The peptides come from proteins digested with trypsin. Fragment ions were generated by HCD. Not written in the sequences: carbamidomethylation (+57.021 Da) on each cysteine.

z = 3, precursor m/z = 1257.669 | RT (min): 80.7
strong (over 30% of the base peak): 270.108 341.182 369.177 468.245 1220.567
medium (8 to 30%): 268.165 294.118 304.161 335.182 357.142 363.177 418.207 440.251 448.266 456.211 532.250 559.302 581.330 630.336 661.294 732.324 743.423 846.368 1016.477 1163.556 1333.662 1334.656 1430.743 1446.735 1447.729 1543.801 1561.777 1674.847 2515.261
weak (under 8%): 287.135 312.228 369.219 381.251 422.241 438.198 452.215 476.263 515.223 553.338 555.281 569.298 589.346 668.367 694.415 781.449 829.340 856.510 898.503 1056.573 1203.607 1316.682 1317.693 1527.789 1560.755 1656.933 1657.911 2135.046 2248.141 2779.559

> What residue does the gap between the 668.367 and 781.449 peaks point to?
Observed 113.082, residue mass 113.084, matched to leucine or isoleucine (L/I).

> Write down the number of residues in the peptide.
A total of 37 residues.

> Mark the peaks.
304.161 is y2+, 418.207 is y3+, 532.250 is y4+, 661.294 is y5+, 732.324 is y6+, 846.368 is y7+, 1016.477 is y9+, 1163.556 is y10+, 1220.567 is y11+, 1333.662 is y12+, 1446.735 is y13+, 1561.777 is y14+, 1674.847 is y15+, 2135.046 is y20+, 2248.141 is y21+, 2515.261 is y24+, 569.298 is b6+, 668.367 is b7+, 781.449 is b8+, 287.135 is y2-NH3+, 515.223 is y4-NH3+, 829.340 is y7-NH3+, 1317.693 is y25-H2O++, 1430.743 is y28-NH3++, 1543.801 is y30-NH3++, 452.215 is b5-H2O+, 268.165 is internal PVA, 270.108 is internal PGD, 312.228 is internal VVI, 357.142 is internal SPGD, 363.177 is internal PAGH, 369.177 is internal PGDV, 381.251 is internal PVAI, 468.245 is internal PGDVV, 553.338 is internal PVAITA, 559.302 is internal PAGHPV, 581.330 is internal PGDVVI, 1334.656 is y12+ 13C, 1447.729 is y13+ 13C

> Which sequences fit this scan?
LSPGDVVIIPAGHPVAITASSNLN(deam)LLGFGINAENNER
Match probability: 90%
Alternatives: nothing close

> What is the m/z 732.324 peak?
m/z 732.324 = y6+; the last 6 residues (AENNER), charge 1+.